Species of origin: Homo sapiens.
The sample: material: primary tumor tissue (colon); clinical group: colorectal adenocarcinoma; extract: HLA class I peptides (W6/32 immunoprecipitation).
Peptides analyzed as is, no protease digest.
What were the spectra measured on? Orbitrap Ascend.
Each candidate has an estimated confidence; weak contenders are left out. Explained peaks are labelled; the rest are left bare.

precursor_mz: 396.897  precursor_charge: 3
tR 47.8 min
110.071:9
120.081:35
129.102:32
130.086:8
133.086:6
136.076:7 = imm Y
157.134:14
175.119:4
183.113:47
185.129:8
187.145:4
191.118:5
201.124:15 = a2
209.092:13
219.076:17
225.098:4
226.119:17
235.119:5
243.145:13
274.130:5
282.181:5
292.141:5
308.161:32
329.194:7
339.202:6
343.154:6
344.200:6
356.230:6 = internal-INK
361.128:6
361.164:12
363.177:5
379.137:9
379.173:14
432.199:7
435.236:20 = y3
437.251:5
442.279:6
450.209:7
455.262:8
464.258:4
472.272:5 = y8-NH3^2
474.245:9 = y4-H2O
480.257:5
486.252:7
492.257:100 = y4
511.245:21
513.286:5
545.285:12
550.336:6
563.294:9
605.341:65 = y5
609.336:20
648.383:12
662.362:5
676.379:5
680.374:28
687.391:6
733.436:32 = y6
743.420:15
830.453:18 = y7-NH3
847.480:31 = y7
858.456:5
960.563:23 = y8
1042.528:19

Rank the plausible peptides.
EVINKLGPRY
Reliability: 99%

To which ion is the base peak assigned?
m/z 492.257 is y4: the last 4 residues (GPRY), charge 1+.